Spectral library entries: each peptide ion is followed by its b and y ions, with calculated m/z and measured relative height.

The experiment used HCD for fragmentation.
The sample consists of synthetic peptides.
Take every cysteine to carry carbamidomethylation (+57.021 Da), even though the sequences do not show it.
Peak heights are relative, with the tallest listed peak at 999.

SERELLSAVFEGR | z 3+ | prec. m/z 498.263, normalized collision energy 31
175.119 60 y1+
217.082 10 b2+
232.140 190 y2+
254.629 60 y4++
304.164 50 y5++
308.158 20 b5++
361.183 240 y3+
364.701 20 b6++
373.183 30 b3+
408.217 50 b7++
443.735 30 b8++
502.226 50 b4+
508.251 999 y4+
607.320 360 y5+
615.310 250 b5+
638.854 20 y11++
678.357 180 y6+
728.394 170 b6+
765.389 250 y7+
815.426 110 b7+
886.463 310 b8+
985.531 60 b9+

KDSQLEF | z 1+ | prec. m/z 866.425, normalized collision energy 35
166.086 66 y1+
244.129 999 b2+
295.129 77 y2+
331.161 307 b3+
408.213 110 y3+
459.220 461 b4+
536.271 99 y4+
572.304 637 b5+
623.304 22 y5+
701.346 494 b6+

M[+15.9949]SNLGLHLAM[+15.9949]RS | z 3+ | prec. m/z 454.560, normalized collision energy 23
106.050 29 y1+
235.075 171 b2+
297.157 29 y5++
349.118 57 b3+
365.687 200 y6++
385.187 114 b7++
409.186 29 y3+
422.229 200 y7++
441.729 57 b8++
450.740 999 y8++
462.202 29 b4+
480.223 143 y4+
507.282 285 y9++
564.303 485 y10++
593.308 143 y5+
607.819 457 y11++

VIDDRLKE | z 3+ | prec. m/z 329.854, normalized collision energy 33
148.060 390 y1+
213.160 20 b2+
273.174 20 y4++
276.155 130 y2+
330.687 110 y5++
388.201 60 y6++
389.239 20 y3+
444.743 30 y7++
545.341 210 y4+
660.367 440 y5+
775.394 999 y6+

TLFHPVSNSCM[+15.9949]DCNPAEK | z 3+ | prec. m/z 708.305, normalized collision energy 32
147.113 300 y1+
215.139 280 b2+
276.155 180 y2+
347.193 120 y3+
444.245 999 y4+
448.735 50 b8++
490.694 80 y8++
492.251 150 b9++
499.266 519 b4+
558.288 300 y5+
570.710 210 y9++
695.388 230 b6+
718.319 509 y6+
782.420 160 b7+
812.824 50 y14++
833.346 729 y7+
881.353 30 y15++
896.462 310 b8+
980.381 509 y8+
983.495 300 b9+
1140.412 120 y9+
1143.525 90 b10+

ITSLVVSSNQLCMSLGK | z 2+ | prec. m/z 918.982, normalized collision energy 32
147.113 202 y1+
204.134 270 y2+
215.139 213 b2+
302.171 326 b3+
317.218 123 y3+
404.250 292 y4+
415.255 146 b4+
514.324 146 b5+
535.291 180 y5+
695.321 404 y6+
808.406 281 y7+
1050.507 180 y9+
1137.539 292 y10+
1224.571 999 y11+
1323.640 831 y12+
1422.708 326 y13+

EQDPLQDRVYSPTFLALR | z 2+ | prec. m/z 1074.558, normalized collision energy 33
175.119 60 y1+
661.883 140 y11++
817.493 30 y7+
888.494 999 y15++
904.525 30 y8+
946.007 10 y16++
1010.037 30 y17++
1067.588 50 y9+
1166.657 30 y10+

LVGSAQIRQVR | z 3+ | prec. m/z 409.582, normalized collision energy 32
175.119 70 y1+
213.160 30 b2+
274.187 10 y2+
402.246 30 y3+
435.767 20 y7++
479.283 30 y8++
507.794 999 y9++
557.328 280 y10++

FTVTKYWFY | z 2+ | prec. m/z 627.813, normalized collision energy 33
182.081 999 y1+
249.123 959 b2+
329.150 749 y2+
348.192 40 b3+
449.239 140 b4+
515.229 90 y3+
577.334 100 b5+
740.398 290 b6+
806.387 370 y5+
907.435 789 y6+
926.477 390 b7+
1006.503 509 y7+
1073.546 120 b8+
1107.551 160 y8+

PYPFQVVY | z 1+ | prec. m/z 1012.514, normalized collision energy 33
182.081 40 y1+
261.123 999 b2+
281.150 70 y2+
358.176 290 b3+
505.245 360 b4+
508.277 140 y4+
633.303 749 b5+
655.345 20 y5+
732.372 829 b6+
752.398 390 y6+
831.440 200 b7+
915.461 120 y7+

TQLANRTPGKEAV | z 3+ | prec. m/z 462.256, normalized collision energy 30
118.086 90 y1+
189.123 80 y2+
230.114 539 b2+
300.671 30 y6++
318.166 40 y3+
343.198 40 b3+
393.217 10 b7++
429.246 20 y8++
446.261 30 y4+
486.267 110 y9++
503.282 30 y5+
521.786 529 y10++
578.328 999 y11++
598.823 20 b11++
600.335 160 y6+
634.341 160 b12++
642.357 80 y12++
684.379 10 b6+
701.383 20 y7+
971.527 30 y9+
1042.564 20 y10+

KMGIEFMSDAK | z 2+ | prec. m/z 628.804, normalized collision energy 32
147.113 382 y1+
218.150 963 y2+
260.143 164 b2+
317.164 55 b3+
333.177 145 y3+
420.209 363 y4+
430.248 109 b4+
551.249 273 y5+
559.291 91 b5+
698.318 382 y6+
706.359 127 b6+
827.360 491 y7+
837.400 73 b7+
924.432 36 b8+
940.444 109 y8+
997.466 999 y9+
1039.459 418 b9+
1110.496 109 b10+
1128.506 708 y10+

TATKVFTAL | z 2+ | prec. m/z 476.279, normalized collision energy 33
132.102 999 y1+
173.092 689 b2+
203.139 470 y2+
274.140 60 b3+
304.187 50 y3+
324.689 20 b6++
402.235 100 b4+
451.255 30 y4+
501.303 210 b5+
550.324 40 y5+
648.372 370 b6+
678.419 50 y6+
749.419 180 b7+
779.466 290 y7+
820.456 130 b8+
850.503 40 y8+

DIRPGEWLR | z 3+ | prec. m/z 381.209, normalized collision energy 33
175.119 785 y1+
193.113 24 b3++
288.203 583 y2+
379.203 119 y6++
385.219 190 b3+
457.254 999 y7++
474.282 595 y3+
513.796 166 y8++
539.294 190 b5+
603.325 95 y4+
660.346 202 y5+
668.336 143 b6+
757.399 250 y6+